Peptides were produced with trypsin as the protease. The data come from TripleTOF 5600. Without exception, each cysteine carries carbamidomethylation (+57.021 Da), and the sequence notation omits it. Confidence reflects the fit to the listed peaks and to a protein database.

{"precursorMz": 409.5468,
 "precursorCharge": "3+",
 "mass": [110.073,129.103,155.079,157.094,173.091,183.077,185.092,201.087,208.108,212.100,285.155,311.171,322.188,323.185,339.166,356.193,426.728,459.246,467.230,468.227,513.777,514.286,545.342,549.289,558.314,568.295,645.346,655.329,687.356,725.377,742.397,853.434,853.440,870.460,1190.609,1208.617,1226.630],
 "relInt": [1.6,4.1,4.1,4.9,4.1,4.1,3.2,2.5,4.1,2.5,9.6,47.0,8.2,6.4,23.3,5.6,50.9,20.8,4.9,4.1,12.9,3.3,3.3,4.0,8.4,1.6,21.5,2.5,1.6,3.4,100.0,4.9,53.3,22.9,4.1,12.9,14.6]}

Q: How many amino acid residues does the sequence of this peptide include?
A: 11 residues long.

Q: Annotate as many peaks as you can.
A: 322.188 [y2], 459.246 [y3], 558.314 [y4], 645.346 [y5], 742.397 [y6], 870.460 [y7], 513.777 [y9^2], 549.289 [y10^2], 201.087 [b2], 725.377 [y6-17], 853.434 [y7-17], 426.728 [y7-18^2], 183.077 [b2-18], 339.166 [b4-18], 467.230 [b5-18], 173.091 [a2], 1226.630 [prec], 185.092 [int. PS], 285.155 [int. GVQ], 356.193 [int. AGVQ], 110.073 [Imm-H]

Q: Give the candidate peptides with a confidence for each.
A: EAGVQPSVHFR
Est. probability: 99%

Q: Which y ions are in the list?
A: y2, y3, y4, y5, y6, y7, y9 and y10.

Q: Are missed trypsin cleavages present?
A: No site was missed.

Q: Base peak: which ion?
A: What appears at m/z 742.397 is y6, namely the last 6 residues (PSVHFR), charge 1+.

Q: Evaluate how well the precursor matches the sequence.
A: The expected m/z is 409.5474, making the error -1.5 ppm.